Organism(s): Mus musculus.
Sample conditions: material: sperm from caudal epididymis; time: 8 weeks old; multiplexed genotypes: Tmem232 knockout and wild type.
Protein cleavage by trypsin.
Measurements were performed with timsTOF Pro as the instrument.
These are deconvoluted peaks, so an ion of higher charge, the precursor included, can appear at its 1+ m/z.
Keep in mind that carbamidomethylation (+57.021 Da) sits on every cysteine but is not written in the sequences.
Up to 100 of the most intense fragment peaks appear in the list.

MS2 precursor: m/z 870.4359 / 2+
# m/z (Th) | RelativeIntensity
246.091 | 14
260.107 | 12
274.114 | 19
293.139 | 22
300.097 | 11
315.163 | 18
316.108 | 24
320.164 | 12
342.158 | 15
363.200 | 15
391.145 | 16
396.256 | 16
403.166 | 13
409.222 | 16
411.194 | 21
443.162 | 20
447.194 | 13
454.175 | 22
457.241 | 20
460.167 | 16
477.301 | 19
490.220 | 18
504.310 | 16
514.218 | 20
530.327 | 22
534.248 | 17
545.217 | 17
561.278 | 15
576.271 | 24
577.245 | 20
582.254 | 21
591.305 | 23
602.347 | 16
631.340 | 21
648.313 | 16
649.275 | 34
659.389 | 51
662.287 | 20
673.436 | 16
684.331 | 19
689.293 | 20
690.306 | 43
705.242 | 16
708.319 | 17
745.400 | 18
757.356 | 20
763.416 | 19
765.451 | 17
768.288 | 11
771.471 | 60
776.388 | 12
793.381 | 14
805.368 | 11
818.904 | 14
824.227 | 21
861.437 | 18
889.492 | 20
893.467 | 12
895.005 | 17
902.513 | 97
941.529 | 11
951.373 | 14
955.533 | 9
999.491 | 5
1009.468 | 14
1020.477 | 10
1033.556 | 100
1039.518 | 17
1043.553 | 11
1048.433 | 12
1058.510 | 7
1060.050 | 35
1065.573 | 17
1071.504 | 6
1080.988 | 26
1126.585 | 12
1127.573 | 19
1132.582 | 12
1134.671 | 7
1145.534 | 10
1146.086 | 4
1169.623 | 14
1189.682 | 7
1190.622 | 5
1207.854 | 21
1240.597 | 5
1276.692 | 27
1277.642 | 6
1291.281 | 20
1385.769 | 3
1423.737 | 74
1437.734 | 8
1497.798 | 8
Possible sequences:
  MNAFSGVMMLQLLER	99%
Modifications: none
Formula: C75H126N20O21S3
Theoretical neutral mass: 1738.8569 Da
Precursor mass error: +0.2 ppm
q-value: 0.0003
Neutral mass: 1738.857 Da
Stretches of unproven order: M1-N2, S5-V7, L10-Q11, L12-R15
Explained peaks: 246.091 b2, 300.097 b3-NH3, 530.327 y4, 771.471 y6, 861.437 precursor-H2O 2+, 902.513 y7, 951.373 b9-H2O, 1033.556 y8, 1276.692 y11, 1423.737 y12